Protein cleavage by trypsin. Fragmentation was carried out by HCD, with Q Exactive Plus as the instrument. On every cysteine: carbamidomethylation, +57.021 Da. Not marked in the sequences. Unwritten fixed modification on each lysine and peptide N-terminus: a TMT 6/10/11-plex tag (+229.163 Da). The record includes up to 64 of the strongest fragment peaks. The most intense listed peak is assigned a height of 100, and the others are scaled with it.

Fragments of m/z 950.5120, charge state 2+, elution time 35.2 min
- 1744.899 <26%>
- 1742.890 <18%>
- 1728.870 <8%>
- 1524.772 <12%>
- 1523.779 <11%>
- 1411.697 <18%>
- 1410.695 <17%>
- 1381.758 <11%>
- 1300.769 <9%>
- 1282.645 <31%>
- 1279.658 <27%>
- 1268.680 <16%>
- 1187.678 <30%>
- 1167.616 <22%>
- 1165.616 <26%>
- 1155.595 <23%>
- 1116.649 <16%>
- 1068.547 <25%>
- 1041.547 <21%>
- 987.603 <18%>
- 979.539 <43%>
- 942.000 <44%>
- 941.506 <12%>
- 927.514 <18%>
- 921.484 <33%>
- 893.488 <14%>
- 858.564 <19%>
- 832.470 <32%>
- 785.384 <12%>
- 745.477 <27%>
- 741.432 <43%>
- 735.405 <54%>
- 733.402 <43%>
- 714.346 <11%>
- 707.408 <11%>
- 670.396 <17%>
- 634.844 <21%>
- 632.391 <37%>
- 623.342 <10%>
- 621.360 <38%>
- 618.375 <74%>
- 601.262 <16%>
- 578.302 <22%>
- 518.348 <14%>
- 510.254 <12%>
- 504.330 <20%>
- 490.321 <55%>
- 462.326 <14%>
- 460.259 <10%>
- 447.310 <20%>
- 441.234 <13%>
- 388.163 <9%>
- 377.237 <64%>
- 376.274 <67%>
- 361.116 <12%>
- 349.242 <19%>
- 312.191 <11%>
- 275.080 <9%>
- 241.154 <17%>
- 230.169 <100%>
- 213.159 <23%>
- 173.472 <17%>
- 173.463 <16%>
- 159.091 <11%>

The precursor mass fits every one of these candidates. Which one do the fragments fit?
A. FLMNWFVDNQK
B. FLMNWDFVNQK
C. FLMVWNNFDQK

Choose A, FLMNWFVDNQK. Series b and y, matched ions: 18 for A, 15 for B and 9 for C.

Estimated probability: 0.99
Ions assigned: 376.274 [y1], 504.330 [y2], 618.375 [y3], 733.402 [y4], 832.470 [y5], 979.539 [y6], 1165.616 [y7], 1279.658 [y8], 1410.695 [y9], 1523.779 [y10], 377.237 [b1], 490.321 [b2], 621.360 [b3], 735.405 [b4], 921.484 [b5], 1068.547 [b6], 1167.616 [b7], 1282.645 [b8], 349.242 [a1], 462.326 [a2], 707.408 [a4], 893.488 [a5], 941.506 [prec-H2O++], 942.000 [prec-NH3++], 159.091 [immonium W], 230.169 [tag ion], 1411.697 [y9 isotope], 1524.772 [y10 isotope]